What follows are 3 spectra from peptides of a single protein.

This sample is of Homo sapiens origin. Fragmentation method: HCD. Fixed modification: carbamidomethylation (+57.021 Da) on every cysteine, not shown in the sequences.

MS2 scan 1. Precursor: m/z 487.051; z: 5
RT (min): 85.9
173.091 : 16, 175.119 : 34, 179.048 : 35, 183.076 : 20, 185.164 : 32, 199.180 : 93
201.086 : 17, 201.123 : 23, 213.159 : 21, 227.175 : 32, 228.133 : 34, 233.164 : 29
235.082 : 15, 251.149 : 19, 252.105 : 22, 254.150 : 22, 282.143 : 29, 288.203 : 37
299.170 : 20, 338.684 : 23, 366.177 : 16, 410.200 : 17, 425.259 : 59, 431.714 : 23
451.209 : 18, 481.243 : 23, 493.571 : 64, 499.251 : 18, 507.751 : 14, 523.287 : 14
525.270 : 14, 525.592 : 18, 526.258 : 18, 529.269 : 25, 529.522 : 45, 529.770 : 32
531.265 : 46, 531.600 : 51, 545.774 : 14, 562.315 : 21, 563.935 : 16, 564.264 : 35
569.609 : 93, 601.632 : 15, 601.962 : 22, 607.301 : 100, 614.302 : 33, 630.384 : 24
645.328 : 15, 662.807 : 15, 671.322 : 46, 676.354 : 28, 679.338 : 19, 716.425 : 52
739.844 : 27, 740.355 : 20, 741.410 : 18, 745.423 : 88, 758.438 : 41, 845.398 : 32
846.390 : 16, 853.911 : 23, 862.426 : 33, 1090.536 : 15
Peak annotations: 175.119 y1 +R; 288.203 y2 +L; 425.259 y3 +H; 562.315 y4 +H; 676.354 y5 +N; 338.684 y5²⁺; 862.426 y7 +GE; 431.714 y7²⁺; 1090.536 y9 +DL; 545.774 y9²⁺; 614.302 y10²⁺ +H; 671.322 y11²⁺ +N; 739.844 y12²⁺ +H; 493.571 y12³⁺; 531.265 y13³⁺ +L; 853.911 y14²⁺ +D; 569.609 y14³⁺; 607.301 y15³⁺ +I; 201.086 b2 +EA; 499.251 b5 +VQA; 845.398 y7-NH3; 662.807 y11-NH3²⁺; 183.076 b2-H2O; 282.143 b3-H2O; 410.200 b4-H2O; 481.243 b5-H2O; 173.091 a2; 199.180 internal LI-CO; 227.175 internal LI; 228.133 internal VQ; 251.149 internal LH; 299.170 internal AVQ; 366.177 internal DLH; 531.600 y13³⁺ iso1
Ranked matches:
#1 EAVQALIDLHNHDLGENHHLR (secure)

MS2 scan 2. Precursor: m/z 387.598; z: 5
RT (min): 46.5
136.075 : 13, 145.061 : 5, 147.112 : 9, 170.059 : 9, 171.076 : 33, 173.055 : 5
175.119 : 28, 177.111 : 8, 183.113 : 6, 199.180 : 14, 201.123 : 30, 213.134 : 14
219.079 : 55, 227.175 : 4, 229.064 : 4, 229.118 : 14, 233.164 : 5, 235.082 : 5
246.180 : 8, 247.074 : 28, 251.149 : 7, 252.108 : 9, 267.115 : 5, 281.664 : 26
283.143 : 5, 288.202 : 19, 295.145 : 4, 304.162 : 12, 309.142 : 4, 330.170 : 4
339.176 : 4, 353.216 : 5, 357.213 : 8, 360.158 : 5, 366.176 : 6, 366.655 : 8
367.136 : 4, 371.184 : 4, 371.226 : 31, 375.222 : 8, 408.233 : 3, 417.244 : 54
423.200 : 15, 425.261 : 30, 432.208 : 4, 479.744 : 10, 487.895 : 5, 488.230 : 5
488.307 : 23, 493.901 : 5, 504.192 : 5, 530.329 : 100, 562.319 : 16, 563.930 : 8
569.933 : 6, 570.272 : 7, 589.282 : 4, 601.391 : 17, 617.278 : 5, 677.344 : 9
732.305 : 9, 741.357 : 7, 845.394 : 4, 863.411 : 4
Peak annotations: 175.119 y1 +R; 288.202 y2 +L; 425.261 y3 +H; 213.134 y3²⁺; 562.319 y4 +H; 281.664 y4²⁺; 677.344 y5 +N[Deamidated]; 339.176 y5²⁺; 863.411 y7 +GE; 432.208 y7²⁺; 493.901 y12³⁺; 569.933 y14³⁺ +DL; 227.175 b2 +LI; 479.744 b8²⁺; 408.233 y3-NH3; 845.394 y7-H2O; 423.200 y7-H2O²⁺; 199.180 a2; 366.176 internal DLH; 367.136 internal NHD; 504.192 internal HNHD; 570.272 y14³⁺ iso1
Ranked matches:
#1 LIDLHNHDLGEN[Deamidated]HHLR (secure)

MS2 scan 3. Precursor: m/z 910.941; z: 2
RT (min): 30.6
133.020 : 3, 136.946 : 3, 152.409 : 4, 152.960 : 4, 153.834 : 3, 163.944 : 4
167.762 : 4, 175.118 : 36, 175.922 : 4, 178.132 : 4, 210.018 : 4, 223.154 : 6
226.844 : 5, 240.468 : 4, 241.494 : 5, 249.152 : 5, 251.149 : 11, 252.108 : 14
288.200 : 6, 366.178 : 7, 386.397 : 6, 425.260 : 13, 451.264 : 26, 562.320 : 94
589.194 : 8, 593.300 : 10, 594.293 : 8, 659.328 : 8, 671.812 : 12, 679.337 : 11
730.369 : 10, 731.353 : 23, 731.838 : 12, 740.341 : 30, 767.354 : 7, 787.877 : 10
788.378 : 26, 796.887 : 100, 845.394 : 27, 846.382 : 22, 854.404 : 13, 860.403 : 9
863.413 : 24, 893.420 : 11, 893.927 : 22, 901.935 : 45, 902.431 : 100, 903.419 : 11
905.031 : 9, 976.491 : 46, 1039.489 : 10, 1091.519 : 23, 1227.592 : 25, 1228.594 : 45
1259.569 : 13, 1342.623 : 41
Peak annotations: 175.118 y1 +R; 288.200 y2 +L; 425.260 y3 +H; 562.320 y4 +H; 863.413 y7 +GEN[Deamidated]; 976.491 y8 +L; 1091.519 y9 +D; 1228.594 y10 +H; 1342.623 y11 +N; 671.812 y11²⁺; 740.341 y12²⁺ +H; 796.887 y13²⁺ +L; 854.404 y14²⁺ +D; 593.300 b5; 730.369 b6 +H; 845.394 b7 +D; 1259.569 b11; 767.354 b13²⁺ +HH; 788.378 y6-H2O; 846.382 y7-NH3; 731.353 y12-H2O²⁺; 731.838 y12-NH3²⁺; 787.877 y13-H2O²⁺; 901.935 parent-H2O²⁺; 902.431 parent-NH3²⁺; 223.154 internal LH-CO; 251.149 internal LH; 252.108 internal HN; 366.178 internal DLH
Ranked matches:
#1 IDLHNHDLGEN[Deamidated]HHLR (secure)

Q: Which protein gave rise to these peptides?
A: Polypyrimidine tract-binding protein 1 (PTBP1, P26599).

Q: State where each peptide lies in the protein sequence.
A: EAVQALIDLHNHDLGENHHLR (529-549), LIDLHNHDLGENHHLR (534-549), IDLHNHDLGENHHLR (535-549).

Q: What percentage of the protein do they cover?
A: The peptides include 21 of the 557 residues of the protein (4%).